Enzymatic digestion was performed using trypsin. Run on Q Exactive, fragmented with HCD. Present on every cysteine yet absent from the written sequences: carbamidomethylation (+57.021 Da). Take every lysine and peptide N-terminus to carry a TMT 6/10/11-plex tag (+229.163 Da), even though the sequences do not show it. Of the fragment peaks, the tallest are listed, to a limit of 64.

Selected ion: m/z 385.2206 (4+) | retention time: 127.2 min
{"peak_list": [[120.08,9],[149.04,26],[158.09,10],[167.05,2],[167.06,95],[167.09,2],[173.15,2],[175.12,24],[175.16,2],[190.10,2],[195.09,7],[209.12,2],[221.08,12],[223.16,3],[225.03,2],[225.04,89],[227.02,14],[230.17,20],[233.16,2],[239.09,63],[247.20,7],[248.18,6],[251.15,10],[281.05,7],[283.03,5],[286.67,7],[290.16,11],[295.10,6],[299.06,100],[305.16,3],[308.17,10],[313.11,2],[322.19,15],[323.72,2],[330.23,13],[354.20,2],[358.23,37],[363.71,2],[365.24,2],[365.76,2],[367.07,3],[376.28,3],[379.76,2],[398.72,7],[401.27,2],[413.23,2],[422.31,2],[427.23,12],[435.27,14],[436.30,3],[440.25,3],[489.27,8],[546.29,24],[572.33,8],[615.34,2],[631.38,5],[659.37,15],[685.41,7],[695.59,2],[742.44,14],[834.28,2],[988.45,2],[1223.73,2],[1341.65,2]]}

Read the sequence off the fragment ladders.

The precursor appears at m/z 385.2206 with charge 4+; its neutral mass is 1536.853 Da.

Series: y; read from: C-terminus; start: water plus a proton (19.018):
y1 175.12: +156.10 = R
y2 322.19: +147.07 = F
y3 435.27: +113.08 = L/I
y4 572.33: +137.06 = H
y5 685.41: +113.08 = L/I
y6 742.44: +57.03 = G
From the end of the y ladder to the whole peptide (MH+): 795.42 = a gap (residues unknown)

From the N-terminus, the b series, with one proton (1.007) as its origin:
b1 358.23: +357.22 = Q with the terminal +229.16
b2 489.27: +131.04 = M
b3 546.29: +57.02 = G
b4 659.37: +113.08 = L/I

b 659.37 plus y 742.44 differs from the neutral mass plus two protons by 137.06 = H

Calculated mass 1536.855 Da; matched peptide QMGLHGLHLFR. Caveat: nothing in these steps tells L from I.

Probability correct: 99%
Assignments: b1 = 358.23; b3 = 546.29; y1 = 175.12; intact tag = 230.17; b4 = 659.37; y2 = 322.19; y3 = 435.27; y6 = 742.44; a1 = 330.23; b6++ = 427.23; y1-NH3 = 158.09; int GLH = 308.17; imm. F = 120.08; b2 = 489.27; y4 = 572.33; b5++ = 398.72; y5 = 685.41; y4++ = 286.67; a4 = 631.38; y7++ = 440.25; y2-NH3 = 305.16